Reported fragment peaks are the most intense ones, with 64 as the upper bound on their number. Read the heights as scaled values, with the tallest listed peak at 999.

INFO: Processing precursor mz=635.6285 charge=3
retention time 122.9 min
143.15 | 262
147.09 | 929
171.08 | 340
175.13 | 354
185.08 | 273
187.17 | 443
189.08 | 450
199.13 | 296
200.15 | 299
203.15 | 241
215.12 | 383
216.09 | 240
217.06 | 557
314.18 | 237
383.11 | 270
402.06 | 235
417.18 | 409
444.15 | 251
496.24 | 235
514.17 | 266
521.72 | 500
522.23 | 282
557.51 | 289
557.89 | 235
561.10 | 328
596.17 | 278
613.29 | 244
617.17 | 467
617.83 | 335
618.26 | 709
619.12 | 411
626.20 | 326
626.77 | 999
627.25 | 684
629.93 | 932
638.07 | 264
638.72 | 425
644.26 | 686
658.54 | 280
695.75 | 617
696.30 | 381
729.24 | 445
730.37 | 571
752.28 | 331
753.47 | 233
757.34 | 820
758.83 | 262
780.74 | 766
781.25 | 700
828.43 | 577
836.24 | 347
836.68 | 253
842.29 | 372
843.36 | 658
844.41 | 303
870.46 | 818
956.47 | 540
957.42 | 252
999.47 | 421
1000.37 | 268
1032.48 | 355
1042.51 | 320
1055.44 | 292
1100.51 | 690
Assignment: DTQGLDGWW[+3.9949]LC[+57.0215]SLHGR (0.80) / DTQGLDGW[+3.9949]WLC[+57.0215]SLHGR (0.05)
Protein: Breast cancer anti-estrogen resistance protein 1 (Bcar1, Q61140) | Taxon: Mus musculus | Observed mass: 1903.864 Da
Labelled peaks for the first candidate:
mz,ion
175.13,y1
185.08,y3^2+
189.08,a2
199.13,b2-H2O
217.06,b2
402.06,b4
613.29,b6-NH3
638.72,y10^2+
695.75,y11^2+
729.24,y6
752.28,y12^2+
780.74,y13^2+
842.29,y7
1032.48,y8

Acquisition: Organism of origin: Mus musculus. HA immunoprecipitation, on-bead/in-solution tryptic digestion, StageTip cleanup; 50 cm EASY-Spray C18, 190 min gradient on Ultimate 3000 coupled to Orbitrap Fusion Lumos, HCD with ion trap MS2. Peptides were produced with trypsin as the protease. The measurements used Orbitrap Fusion Lumos as the mass spectrometer and HCD for fragmentation. Fragment tolerance: 0.5 m/z.